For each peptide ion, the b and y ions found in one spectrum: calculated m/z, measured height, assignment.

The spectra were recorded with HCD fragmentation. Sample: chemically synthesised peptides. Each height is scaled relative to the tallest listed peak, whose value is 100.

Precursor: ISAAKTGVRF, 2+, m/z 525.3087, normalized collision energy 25
-----
- 166.086(9) "y1"
- 201.123(11) "b2"
- 272.160(10) "b3"
- 322.187(4) "y2"
- 343.198(14) "b4"
- 354.214(5) "y6^2"
- 389.732(9) "y7^2"
- 425.251(56) "y8^2"
- 442.769(18) "b9^2"
- 468.767(100) "y9^2"
- 471.293(6) "b5"
- 478.277(20) "y4"
- 572.340(8) "b6"
- 579.325(54) "y5"
- 707.420(34) "y6"
- 728.430(3) "b8"
- 778.457(21) "y7"
- 849.494(24) "y8"
- 936.526(10) "y9"
-----

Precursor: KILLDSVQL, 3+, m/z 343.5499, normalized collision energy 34
-----
- 132.102(71) "y1"
- 242.186(100) "b2"
- 292.194(3) "b5^2"
- 355.270(82) "b3"
- 446.261(51) "y4"
- 449.274(5) "b8^2"
- 468.354(10) "b4"
- 561.288(57) "y5"
- 583.381(6) "b5"
- 674.372(48) "y6"
- 787.456(17) "y7"
-----

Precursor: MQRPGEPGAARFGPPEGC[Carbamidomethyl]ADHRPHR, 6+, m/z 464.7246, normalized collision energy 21
-----
- 175.119(9) "y1"
- 234.802(3) "y5^3"
- 350.166(16) "b6^2"
- 350.167(16) "y8^3"
- 351.699(54) "y5^2"
- 369.174(15) "y9^3"
- 409.212(12) "y6^2"
- 444.731(23) "y7^2"
- 452.559(100) "b13^3"
- 462.721(4) "b9^2"
- 484.910(9) "b14^3"
- 524.746(14) "y8^2"
- 553.257(63) "y9^2"
- 560.275(4) "b16^3"
- 617.778(12) "y10^2"
- 663.319(11) "y18^3"
- 666.305(15) "y11^2"
- 678.336(22) "b13^2"
- 695.670(9) "y19^3"
- 699.324(15) "b6"
-----

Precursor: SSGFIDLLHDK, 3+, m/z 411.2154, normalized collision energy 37
-----
- 147.113(9) "y1"
- 175.071(24) "b2"
- 200.103(2) "y3^2"
- 232.093(5) "b3"
- 256.645(2) "y4^2"
- 262.140(38) "y2"
- 313.187(1) "y5^2"
- 370.701(1) "y6^2"
- 379.161(3) "b4"
- 399.199(100) "y3"
- 427.243(2) "y7^2"
- 492.245(1) "b5"
- 512.283(31) "y4"
- 625.367(22) "y5"
- 740.394(47) "y6"
- 853.478(13) "y7"
-----

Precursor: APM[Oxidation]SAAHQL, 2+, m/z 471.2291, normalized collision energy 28
-----
- 132.102(1) "y1"
- 169.097(8) "b2"
- 260.160(6) "y2"
- 270.150(1) "y5^2"
- 316.133(2) "b3"
- 341.652(2) "b7^2"
- 387.184(4) "y7^2"
- 397.219(6) "y3"
- 403.165(3) "b4"
- 405.682(14) "b8^2"
- 435.711(100) "y8^2"
- 468.257(5) "y4"
- 474.202(3) "b5"
- 539.294(5) "y5"
- 545.239(3) "b6"
- 626.326(21) "y6"
- 682.298(9) "b7"
- 773.361(22) "y7"
- 810.356(1) "b8"
- 870.414(2) "y8"
-----

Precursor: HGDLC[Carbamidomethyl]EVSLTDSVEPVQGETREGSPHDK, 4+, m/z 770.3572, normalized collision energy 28
-----
- 147.113(11) "y1"
- 257.121(12) "y7^3"
- 262.140(5) "y2"
- 356.640(6) "b6^2"
- 399.199(8) "y3"
- 406.174(7) "b7^2"
- 423.199(11) "b4"
- 449.690(13) "b8^2"
- 496.251(16) "y4"
- 512.918(7) "y14^3"
- 556.756(14) "b10^2"
- 583.229(16) "b5"
- 640.305(6) "y6"
- 670.813(11) "y12^2"
- 712.272(33) "b6"
- 768.874(100) "y14^2"
- 811.340(22) "b7"
- 833.395(51) "y15^2"
- 882.929(17) "y16^2"
- 898.372(26) "b8"
- 926.445(26) "y17^2"
- 983.959(28) "y18^2"
- 1026.496(13) "y9"
- 1034.483(32) "y19^2"
- 1134.541(9) "y21^2"
- 1212.560(7) "y11"
-----

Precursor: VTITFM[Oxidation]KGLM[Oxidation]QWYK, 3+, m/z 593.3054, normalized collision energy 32
-----
- 147.113(100) "y1"
- 201.123(75) "b2"
- 310.176(29) "y2"
- 419.231(17) "b7^2"
- 496.255(21) "y3"
- 535.279(39) "y8^2"
- 608.796(21) "y9^2"
- 682.331(47) "y10^2"
- 709.359(21) "b6"
- 732.854(63) "y11^2"
- 771.349(20) "y5"
- 789.396(58) "y12^2"
- 839.920(15) "y13^2"
- 941.455(71) "y7"
- 1069.550(26) "y8"
-----

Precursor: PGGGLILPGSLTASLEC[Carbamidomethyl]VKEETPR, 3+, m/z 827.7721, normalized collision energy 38
-----
- 155.081(22) "b2"
- 175.119(10) "y1"
- 212.103(16) "b3"
- 269.124(51) "b4"
- 272.172(12) "y2"
- 373.219(18) "y3"
- 382.208(100) "b5"
- 495.293(52) "b6"
- 502.262(16) "y4"
- 509.753(3) "y8^2"
- 574.274(3) "y9^2"
- 608.377(22) "b7"
- 631.305(21) "y5"
- 674.332(3) "y11^2"
- 705.429(1) "b8"
- 709.851(3) "y12^2"
- 759.400(20) "y6"
- 816.917(2) "y14^2"
- 849.483(3) "b10"
- 858.468(10) "y7"
- 860.433(3) "y15^2"
- 888.943(3) "y16^2"
- 937.470(22) "y17^2"
- 994.012(3) "y18^2"
- 1018.499(20) "y8"
- 1147.541(22) "y9"
- 1260.625(13) "y10"
- 1347.657(24) "y11"
- 1418.694(20) "y12"
- 1519.742(15) "y13"
- 1632.826(2) "y14"
- 1776.880(3) "y16"
- 1873.932(4) "y17"
-----